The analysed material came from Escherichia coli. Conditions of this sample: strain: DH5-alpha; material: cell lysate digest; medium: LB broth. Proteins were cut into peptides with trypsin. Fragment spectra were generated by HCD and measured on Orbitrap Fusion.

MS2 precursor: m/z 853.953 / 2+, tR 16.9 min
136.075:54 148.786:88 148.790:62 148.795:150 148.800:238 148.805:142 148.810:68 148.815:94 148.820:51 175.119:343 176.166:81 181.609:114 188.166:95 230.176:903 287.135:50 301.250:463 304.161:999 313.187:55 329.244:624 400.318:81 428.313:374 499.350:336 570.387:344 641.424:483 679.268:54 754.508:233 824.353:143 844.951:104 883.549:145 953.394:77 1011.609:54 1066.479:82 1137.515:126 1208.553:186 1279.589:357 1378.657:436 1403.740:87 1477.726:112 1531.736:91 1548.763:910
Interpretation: [TMT6plex]-VVAAAIEQNYDER, 99%
Modifications: a TMT 6/10/11-plex tag on the N-terminus; Explained intensity: 66%; Backbone bonds with an ion: 10 of 12; Observed mass: 1705.891 Da; Residues the ladder does not order: N9-D11
Peak assignments:
* 175.119 = y1 +R
* 304.161 = y2 +E
* 824.353 = y6
* 953.394 = y7 +E
* 1066.479 = y8 +I
* 1137.515 = y9 +A
* 1208.553 = y10 +A
* 1279.589 = y11 +A
* 1378.657 = y12 +V
* 329.244 = b1 +[TMT6plex]-V
* 428.313 = b2 +V
* 499.350 = b3 +A
* 570.387 = b4 +A
* 641.424 = b5 +A
* 754.508 = b6 +I
* 883.549 = b7 +E
* 1011.609 = b8 +Q
* 1403.740 = b11 +NYD
* 287.135 = y2-NH3
* 679.268 = y5-NH3
* 301.250 = a1
* 400.318 = a2
* 844.951 = prec-H2O 2+
* 313.187 = internal VAAA
* 136.075 = immonium Y